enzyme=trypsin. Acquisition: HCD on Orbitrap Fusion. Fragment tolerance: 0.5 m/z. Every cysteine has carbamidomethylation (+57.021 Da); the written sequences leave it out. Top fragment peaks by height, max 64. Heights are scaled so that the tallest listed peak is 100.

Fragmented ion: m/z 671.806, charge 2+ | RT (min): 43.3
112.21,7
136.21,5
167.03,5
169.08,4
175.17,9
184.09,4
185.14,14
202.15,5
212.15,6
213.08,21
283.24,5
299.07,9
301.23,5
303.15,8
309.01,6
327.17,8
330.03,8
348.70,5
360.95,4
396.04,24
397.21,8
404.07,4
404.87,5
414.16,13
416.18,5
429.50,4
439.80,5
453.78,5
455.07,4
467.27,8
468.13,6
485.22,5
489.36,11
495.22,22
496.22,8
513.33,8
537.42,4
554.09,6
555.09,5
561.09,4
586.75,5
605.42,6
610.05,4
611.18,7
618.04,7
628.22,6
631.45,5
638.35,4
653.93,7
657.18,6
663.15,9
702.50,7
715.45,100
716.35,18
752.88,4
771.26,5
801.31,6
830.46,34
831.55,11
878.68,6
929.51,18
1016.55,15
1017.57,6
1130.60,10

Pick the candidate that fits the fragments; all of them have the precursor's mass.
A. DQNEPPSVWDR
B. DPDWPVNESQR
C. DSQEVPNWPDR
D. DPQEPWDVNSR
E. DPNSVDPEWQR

Chosen: E (DPNSVDPEWQR).

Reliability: 0.99
Ion assignments: 175.17 y1; 185.14 a2; 213.08 b2; 299.07 a3; 303.15 y2; 327.17 b3; 414.16 b4; 489.36 y3; 495.22 b5-H2O; 513.33 b5; 628.22 b6; 663.15 precursor-H2O²⁺; 715.45 y5; 716.35 y5 iso1; 830.46 y6; 831.55 y6 iso1; 929.51 y7; 1016.55 y8; 1017.57 y8 iso1; 1130.60 y9